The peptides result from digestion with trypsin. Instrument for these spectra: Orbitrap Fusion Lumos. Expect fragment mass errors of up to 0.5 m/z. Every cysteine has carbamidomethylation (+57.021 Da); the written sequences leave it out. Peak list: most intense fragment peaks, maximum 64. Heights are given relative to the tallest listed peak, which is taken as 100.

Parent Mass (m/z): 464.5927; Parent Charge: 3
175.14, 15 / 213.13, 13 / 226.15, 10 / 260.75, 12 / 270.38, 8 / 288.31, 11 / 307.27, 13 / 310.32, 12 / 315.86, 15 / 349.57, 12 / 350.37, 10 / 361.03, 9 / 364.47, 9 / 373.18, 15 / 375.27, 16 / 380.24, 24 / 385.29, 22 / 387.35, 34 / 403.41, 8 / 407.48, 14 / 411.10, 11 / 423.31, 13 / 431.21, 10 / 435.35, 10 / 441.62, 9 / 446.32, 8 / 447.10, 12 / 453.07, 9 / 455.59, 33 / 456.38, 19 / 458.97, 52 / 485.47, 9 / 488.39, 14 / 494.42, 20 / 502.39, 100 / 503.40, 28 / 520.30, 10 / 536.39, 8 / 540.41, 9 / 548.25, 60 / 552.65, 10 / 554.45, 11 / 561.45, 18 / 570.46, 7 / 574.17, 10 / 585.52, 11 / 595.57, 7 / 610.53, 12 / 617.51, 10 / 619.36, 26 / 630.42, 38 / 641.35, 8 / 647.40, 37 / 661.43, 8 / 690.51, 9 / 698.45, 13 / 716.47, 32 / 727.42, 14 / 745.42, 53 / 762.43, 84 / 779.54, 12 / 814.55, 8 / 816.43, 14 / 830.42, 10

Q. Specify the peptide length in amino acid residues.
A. 11 residues.

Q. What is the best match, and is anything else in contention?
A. LRDYVDKDVLR
How sure: confident, 99%

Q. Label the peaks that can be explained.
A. 175.14 y1; 288.31 y2; 385.29 b3; 387.35 y3; 458.97 p-18^3; 494.42 b8-18^2; 502.39 y4; 520.30 a4; 548.25 b4; 630.42 y5; 647.40 b5; 745.42 y6; 762.43 b6

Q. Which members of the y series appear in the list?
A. y1, y2, y3, y4, y5 and y6.

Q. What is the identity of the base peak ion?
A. The identity of the m/z 502.39 peak is y4: the last 4 residues (DVLR), charge 1+.

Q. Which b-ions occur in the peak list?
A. b3, b4, b5 and b6.